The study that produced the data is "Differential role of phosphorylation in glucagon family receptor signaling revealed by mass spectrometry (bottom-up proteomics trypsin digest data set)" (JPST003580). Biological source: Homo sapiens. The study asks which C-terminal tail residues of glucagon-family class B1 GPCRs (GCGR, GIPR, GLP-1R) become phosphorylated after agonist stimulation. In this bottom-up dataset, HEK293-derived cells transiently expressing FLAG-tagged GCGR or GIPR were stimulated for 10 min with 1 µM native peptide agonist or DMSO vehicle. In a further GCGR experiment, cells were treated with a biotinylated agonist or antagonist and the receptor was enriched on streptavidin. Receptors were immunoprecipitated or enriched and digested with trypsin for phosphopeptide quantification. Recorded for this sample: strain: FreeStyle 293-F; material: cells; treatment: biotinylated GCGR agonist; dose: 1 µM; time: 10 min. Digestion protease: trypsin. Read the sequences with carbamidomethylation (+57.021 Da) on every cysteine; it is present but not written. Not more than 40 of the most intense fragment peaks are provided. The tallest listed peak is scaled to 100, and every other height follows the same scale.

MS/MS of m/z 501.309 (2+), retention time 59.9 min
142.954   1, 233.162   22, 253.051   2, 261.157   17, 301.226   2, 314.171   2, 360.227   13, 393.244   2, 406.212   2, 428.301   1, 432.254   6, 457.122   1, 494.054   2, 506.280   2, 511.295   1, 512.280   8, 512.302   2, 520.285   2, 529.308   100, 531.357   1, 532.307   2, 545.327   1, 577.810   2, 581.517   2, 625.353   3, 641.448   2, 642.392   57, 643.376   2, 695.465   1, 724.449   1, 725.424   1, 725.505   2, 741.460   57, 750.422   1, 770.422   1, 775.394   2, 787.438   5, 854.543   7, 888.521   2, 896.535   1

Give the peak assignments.
y4 (432.25), y5 +P (529.31), y6 +L (642.39), y7 +V (741.46), y8 +L (854.54), b2 +FL (261.16), b3 +V (360.23), y5-H2O (511.30), y5-NH3 (512.28), a2 (233.16)

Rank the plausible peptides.
FLVLPSLGR 0.99

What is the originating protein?
Serine/threonine-protein kinase VRK3 (VRK3, Q8IV63), residues 256 to 264.